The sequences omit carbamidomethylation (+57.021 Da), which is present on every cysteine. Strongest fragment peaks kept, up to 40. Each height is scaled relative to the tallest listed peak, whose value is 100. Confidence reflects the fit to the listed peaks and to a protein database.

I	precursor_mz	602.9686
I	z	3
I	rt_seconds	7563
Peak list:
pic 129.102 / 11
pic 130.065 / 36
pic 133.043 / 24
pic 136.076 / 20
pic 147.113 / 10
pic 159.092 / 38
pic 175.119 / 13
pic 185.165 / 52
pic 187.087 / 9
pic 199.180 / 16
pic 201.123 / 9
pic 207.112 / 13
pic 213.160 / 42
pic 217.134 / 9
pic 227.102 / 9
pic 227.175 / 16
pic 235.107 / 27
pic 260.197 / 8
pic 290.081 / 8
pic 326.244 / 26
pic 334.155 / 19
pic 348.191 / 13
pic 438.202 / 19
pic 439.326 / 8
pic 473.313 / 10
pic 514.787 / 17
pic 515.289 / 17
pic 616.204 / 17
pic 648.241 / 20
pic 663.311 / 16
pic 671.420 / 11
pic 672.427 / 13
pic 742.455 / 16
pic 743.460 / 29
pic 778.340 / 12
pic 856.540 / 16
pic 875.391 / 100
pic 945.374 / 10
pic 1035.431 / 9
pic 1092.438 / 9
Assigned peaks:
- 147.113: y1
- 260.197: y2
- 663.311: y5
- 778.340: y6
- 875.391: y7
- 438.202: y7²⁺
- 1035.431: y8
- 213.160: b2
- 326.244: b3
- 439.326: b4
- 129.102: y1-H2O
- 185.165: a2
- 199.180: LI-CO internal
- 227.175: LI internal
- 290.081: CE internal
- 334.155: FW internal
- 473.313: VLIF internal
- 616.204: PDNCE internal
- 133.043: Imm-C(cam)
- 159.092: Imm-W
Peptide: LVLIFWCPDNCEIK
Probability: 0.99
Modified residues: only the fixed ones
Precursor mass error: -0.3 ppm
Explained intensity: 59%
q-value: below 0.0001
Order not fixed by the main ion series: L1-V2, F5-W6, N10-E12

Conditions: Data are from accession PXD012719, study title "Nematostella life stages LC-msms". The specimen is from Nematostella vectensis. The digest was prepared with trypsin. Which instrument and fragmentation? Q Exactive and HCD.